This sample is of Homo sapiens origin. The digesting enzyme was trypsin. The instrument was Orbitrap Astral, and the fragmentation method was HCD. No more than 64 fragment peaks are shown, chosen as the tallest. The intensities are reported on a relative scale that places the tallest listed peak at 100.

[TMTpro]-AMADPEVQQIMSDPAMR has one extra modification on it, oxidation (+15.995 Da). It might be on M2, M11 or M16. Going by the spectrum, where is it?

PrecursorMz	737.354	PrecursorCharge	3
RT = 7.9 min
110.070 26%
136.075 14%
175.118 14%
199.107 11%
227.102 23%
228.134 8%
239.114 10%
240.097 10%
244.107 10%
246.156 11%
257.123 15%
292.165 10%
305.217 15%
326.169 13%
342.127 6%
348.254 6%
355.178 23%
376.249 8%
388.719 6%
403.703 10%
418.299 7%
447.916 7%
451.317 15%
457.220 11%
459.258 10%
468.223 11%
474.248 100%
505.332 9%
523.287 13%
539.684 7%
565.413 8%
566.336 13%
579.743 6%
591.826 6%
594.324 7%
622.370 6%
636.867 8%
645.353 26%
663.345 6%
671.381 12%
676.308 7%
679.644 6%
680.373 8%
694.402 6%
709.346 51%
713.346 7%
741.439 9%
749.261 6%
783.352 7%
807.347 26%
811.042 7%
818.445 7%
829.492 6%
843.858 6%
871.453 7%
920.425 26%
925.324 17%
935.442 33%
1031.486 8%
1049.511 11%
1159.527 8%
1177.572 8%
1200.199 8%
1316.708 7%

The modification is located at M2, i.e. [TMTpro]-AM[Oxidation]ADPEVQQIMSDPAMR. On the basis of b4 at 709.346, y7 at 807.347 and b6 at 935.442, the site that fits is M2, not M11. When tested against y4 at 474.248, b4 at 709.346 and b6 at 935.442, the placement at M2 holds and the placement at M16 does not.

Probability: 99%
Assignments: y1 at 175.118, int(PEV) at 326.169, int(DPE) at 342.127, a1 at 348.254, b1 at 376.249, y4-NH3 at 457.220, y4 at 474.248, b2 at 523.287, a3 at 566.336, b3 at 594.324, b4-CH4SO at 645.353, y6 at 676.308, b4 at 709.346, y7 at 807.347, y8 at 920.425, b6 at 935.442, y10-NH3 at 1159.527